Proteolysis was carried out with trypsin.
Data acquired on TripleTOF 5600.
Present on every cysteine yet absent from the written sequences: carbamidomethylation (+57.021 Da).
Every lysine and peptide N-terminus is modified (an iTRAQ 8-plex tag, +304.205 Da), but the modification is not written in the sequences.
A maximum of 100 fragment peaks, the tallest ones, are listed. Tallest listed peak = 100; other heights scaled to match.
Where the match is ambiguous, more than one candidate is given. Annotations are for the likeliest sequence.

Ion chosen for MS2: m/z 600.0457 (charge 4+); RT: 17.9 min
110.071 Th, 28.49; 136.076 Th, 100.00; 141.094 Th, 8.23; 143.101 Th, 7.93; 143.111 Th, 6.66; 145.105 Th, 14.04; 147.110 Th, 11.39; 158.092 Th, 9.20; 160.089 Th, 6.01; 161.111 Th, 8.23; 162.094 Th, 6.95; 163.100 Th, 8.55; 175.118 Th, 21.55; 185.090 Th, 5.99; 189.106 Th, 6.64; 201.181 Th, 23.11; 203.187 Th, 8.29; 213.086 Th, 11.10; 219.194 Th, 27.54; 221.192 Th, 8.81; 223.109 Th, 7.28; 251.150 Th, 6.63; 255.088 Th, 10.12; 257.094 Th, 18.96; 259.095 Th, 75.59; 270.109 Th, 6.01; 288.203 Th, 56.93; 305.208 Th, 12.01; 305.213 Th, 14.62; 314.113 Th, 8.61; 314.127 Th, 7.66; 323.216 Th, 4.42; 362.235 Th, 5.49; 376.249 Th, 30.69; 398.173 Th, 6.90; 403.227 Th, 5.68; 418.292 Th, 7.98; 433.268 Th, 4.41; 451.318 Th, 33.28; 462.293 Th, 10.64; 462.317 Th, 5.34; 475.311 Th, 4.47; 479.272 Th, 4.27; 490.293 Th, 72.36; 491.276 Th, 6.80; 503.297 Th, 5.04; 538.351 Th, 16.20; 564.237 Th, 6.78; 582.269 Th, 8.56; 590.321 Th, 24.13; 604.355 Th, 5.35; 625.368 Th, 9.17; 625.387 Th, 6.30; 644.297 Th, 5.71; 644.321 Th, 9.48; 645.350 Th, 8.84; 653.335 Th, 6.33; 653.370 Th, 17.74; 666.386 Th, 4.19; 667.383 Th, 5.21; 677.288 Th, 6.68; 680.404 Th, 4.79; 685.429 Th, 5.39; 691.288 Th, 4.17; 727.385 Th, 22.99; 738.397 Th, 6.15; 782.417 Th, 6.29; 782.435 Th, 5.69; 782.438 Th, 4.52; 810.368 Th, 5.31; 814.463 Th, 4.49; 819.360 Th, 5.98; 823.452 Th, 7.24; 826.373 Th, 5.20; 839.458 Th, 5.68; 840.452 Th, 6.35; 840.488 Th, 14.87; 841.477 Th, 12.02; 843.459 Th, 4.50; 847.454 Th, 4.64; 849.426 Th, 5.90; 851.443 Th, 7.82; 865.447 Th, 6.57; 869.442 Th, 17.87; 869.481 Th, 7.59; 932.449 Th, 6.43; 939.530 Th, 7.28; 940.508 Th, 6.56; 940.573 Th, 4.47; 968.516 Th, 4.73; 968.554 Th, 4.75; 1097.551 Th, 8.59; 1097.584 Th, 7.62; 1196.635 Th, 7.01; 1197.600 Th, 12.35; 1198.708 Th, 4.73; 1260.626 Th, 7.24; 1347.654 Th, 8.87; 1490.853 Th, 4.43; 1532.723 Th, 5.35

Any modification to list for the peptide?
No modifications to list.

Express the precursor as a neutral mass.
Applying (m/z − 1.00728) × 4 yields 2396.154 Da.

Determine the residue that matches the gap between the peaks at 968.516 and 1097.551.
The residue mass of glutamate (E) is 129.043, which matches the gap of 129.035.

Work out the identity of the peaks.
| m/z | ion |
|---|---|
| 175.118 | y1 +R |
| 288.203 | y2 +L |
| 403.227 | y3 +D |
| 645.350 | y5 +EI |
| 782.417 | y6 +H |
| 869.442 | y7 +S |
| 968.516 | y8 +V |
| 1097.551 | y9 +E |
| 1260.626 | y10 +Y |
| 1347.654 | y11 +S |
| 1532.723 | y13 +GQ |
| 582.269 | y15 3+ +PD |
| 376.249 | b1 +A |
| 490.293 | b2 +N |
| 865.447 | b5 +YPD |
| 158.092 | y1-NH3 |
| 851.443 | y7-H2O |
| 462.293 | a2 |
| 625.368 | a3 |
| 270.109 | int PDG |
| 110.071 | Imm-H |
| 136.076 | Imm-Y |
| 305.213 | whole tag |

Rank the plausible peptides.
1. ANYPDGQSYEVSHEIDLR | 99%

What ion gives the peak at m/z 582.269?
Ion y15 3+ is the peak at m/z 582.269: the last 15 residues (PDGQSYEVSHEIDLR), charge 3+.